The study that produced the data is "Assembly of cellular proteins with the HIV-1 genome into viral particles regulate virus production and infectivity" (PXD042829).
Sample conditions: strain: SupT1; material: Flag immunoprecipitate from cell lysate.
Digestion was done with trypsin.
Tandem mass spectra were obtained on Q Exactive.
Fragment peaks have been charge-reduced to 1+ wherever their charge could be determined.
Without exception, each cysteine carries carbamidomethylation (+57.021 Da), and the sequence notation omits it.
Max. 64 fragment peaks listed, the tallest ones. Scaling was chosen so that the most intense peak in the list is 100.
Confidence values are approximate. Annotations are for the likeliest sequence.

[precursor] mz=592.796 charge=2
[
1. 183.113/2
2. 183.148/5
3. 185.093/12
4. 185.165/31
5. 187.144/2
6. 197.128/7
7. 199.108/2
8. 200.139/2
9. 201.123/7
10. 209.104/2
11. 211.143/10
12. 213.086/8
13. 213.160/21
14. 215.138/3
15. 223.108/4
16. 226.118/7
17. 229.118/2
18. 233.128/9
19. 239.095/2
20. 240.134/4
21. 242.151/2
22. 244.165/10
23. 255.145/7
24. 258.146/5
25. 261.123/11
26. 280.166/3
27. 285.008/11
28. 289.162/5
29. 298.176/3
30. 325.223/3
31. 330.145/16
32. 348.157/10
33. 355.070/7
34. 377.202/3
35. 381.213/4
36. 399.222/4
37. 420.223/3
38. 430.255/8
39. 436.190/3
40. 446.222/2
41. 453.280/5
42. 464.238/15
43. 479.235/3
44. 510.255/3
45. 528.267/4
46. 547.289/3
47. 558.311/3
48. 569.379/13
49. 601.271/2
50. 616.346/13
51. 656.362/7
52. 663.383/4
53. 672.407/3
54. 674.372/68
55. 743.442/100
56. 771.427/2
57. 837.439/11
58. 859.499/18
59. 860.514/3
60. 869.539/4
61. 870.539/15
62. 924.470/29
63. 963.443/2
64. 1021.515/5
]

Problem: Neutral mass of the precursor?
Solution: Mass (neutral) 1183.577 Da, computed as (m/z − 1.00728) × 2.

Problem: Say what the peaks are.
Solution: 233.128: a2, 258.146: y2-H2O, 261.123: b2, 280.166: PLS-H2O internal, 289.162: y5 2+, 298.176: PLS internal, 330.145: b3-H2O, 348.157: b3, 377.202: y3, 399.222: PLST internal, 446.222: y4-H2O, 464.238: y4, 528.267: PLSTE internal, 656.362: y6-H2O, 674.372: y6, 837.439: y7, 924.470: y8, 1021.515: y9

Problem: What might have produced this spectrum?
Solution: YPSYPLSTEK, 99%

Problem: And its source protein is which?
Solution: Transcription factor E2F7 (E2F7, Q96AV8), residues 158 to 167.

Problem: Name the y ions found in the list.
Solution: y3, y4, y5, y6, y7, y8 and y9.